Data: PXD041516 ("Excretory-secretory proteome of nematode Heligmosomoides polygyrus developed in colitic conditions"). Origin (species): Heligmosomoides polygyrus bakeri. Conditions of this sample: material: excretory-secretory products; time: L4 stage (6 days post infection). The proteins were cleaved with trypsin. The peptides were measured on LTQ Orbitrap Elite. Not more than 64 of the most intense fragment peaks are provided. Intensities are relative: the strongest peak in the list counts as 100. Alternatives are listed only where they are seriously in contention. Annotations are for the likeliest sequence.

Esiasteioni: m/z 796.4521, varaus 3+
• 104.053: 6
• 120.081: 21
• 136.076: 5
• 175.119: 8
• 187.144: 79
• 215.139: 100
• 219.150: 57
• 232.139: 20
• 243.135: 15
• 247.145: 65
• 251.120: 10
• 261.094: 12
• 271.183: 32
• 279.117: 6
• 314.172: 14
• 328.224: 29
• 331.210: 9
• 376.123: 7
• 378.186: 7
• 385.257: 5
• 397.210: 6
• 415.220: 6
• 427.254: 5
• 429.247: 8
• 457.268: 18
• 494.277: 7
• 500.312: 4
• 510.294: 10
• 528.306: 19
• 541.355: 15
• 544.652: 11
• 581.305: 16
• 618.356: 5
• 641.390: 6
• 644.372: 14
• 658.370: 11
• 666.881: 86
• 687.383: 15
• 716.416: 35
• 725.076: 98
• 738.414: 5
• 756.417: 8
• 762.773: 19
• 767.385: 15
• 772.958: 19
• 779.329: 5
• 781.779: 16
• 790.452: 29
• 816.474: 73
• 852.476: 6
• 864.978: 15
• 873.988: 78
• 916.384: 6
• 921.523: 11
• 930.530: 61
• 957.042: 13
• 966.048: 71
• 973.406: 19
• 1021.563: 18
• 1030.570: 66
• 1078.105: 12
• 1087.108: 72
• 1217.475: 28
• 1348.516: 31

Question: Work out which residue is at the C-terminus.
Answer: It is arginine (R).

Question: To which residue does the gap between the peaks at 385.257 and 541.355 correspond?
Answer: Peak-to-peak difference 156.098; matches arginine (R), residue mass 156.101.

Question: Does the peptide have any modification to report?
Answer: No reportable modification.

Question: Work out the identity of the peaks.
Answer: 175.12 (y1 +R); 385.26 (y3 +PL); 541.36 (y4 +R); 271.18 (y4^2); 618.36 (y10^2); 666.88 (y11^2 +P); 716.42 (y12^2 +V); 772.96 (y13^2 +I); 816.47 (y14^2 +S); 873.99 (y15^2 +D); 930.53 (y16^2 +L); 966.05 (y17^2 +A); 1030.57 (y18^2 +E); 687.38 (y18^3); 1087.11 (y19^2 +L); 725.08 (y19^3); 762.77 (y20^3 +L); 215.14 (b2 +TL); 328.22 (b3 +L); 457.27 (b4 +E); 528.31 (b5 +A); 641.39 (b6 +L); 756.42 (b7 +D); 658.37 (y11-NH3^2); 864.98 (y15-H2O^2); 921.52 (y16-H2O^2); 957.04 (y17-H2O^2); 1021.56 (y18-H2O^2); 1078.11 (y19-H2O^2); 510.29 (b5-H2O); 187.14 (a2); 500.31 (a5); 790.45 (prec-H2O^3); 243.14 (internal LE); 314.17 (internal LEA); 415.22 (internal DSIV); 427.25 (internal LLEA)

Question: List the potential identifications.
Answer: TLLEALDSIVPPQRPTDRPLR
Confidence: firm